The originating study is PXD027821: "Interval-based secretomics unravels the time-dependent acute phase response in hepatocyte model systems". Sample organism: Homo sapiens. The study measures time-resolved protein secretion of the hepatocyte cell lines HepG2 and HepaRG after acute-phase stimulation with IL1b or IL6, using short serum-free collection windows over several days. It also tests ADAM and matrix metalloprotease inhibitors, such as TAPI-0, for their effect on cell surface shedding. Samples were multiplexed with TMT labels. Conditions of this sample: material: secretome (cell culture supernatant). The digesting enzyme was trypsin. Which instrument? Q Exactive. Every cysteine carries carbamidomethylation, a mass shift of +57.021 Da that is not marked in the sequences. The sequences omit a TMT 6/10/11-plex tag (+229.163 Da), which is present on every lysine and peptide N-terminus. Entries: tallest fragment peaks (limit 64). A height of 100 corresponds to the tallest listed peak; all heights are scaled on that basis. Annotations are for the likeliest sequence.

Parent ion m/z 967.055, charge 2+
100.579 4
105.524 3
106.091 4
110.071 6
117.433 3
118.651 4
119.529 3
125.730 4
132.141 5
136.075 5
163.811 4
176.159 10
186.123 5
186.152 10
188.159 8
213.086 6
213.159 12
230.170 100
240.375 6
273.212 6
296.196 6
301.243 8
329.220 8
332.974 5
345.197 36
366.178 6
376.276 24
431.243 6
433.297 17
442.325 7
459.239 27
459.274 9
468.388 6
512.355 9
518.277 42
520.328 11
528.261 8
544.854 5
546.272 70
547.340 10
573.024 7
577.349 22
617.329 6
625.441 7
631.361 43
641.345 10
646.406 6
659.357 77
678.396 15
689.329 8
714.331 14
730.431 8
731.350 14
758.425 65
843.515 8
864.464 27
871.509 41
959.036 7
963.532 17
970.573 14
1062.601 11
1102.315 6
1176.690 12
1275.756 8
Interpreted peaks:
ion	m/z
y1 +K	376.276
y2 +G	433.297
y3 +S	520.328
y4 +G	577.349
y5 +T	678.396
y7 +GE	864.464
y8 +V	963.532
y9 +V	1062.601
b1 +D	345.197
b2 +N	459.239
b3 +S	546.272
b4 +I	659.357
b5 +V	758.425
b6 +I	871.509
b7 +V	970.573
b3-H2O	528.261
b4-H2O	641.345
a2	431.243
a3	518.277
a4	631.361
a5	730.431
a6	843.515
int. IV	213.159
tag ion	230.170
Peptide: DNSIVIVVGETGSGK (high)
Formula: C78[13C]8H147N19[15N]2O28
Calculated mass: 1932.0934 Da
Explained intensity: 73%
Protein: Pre-mRNA-splicing factor ATP-dependent RNA helicase PRP16 (DHX38, Q92620)
Protein positions: 547-561
Protein's organism: Homo sapiens
Neutral mass: 1932.095 Da
Order taken from the database: G9-E10